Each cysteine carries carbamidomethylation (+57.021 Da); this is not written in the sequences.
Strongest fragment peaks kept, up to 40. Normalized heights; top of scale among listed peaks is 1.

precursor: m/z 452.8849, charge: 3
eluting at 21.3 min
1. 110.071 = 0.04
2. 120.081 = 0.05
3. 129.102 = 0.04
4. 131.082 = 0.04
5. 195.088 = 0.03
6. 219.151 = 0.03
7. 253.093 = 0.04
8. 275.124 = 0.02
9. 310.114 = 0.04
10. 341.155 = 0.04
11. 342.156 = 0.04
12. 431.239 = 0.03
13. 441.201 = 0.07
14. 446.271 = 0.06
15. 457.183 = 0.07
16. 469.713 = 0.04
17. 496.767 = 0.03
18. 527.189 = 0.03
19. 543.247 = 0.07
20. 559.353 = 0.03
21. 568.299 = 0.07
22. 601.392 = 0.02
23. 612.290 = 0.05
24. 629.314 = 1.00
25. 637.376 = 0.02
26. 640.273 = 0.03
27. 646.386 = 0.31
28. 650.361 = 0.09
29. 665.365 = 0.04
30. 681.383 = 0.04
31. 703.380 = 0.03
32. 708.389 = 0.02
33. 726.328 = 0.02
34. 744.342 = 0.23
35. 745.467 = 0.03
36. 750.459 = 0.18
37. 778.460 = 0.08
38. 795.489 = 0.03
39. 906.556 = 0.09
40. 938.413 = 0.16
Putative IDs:
* SAIFGHDPNWGR (90%)
Mods: none
Chemical formula: C61H85N19O17
Matched intensity: 59%
Bond coverage: 5 of 11
From protein: Arginine biosynthesis protein (A6XGV5)
Measured neutral mass: 1355.633 Da
Order not shown by the fragments: S1-I3, P8-R12
Annotated peaks: 110.071 imm. H | 120.081 imm. F | 131.082 a2 | 195.088 GH internal | 253.093 HD internal | 310.114 GHD internal | 342.156 FGH internal | 441.201 y7²⁺ | 457.183 FGHD internal | 469.713 y8²⁺ | 543.247 y9²⁺ | 612.290 y5-NH3 | 629.314 y5 | 726.328 y6-H2O | 744.342 y6 | 938.413 y8

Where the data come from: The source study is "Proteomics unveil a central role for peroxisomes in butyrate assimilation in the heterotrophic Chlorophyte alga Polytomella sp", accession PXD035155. Origin (species): Polytomella sp. SAG 198.80. Conditions of this sample: strain: SAG 198.80; material: cells; medium: HBP medium with butyrate (1 gC/L); time: exponential growth phase. The digest was prepared with trypsin. Run on Q Exactive HF.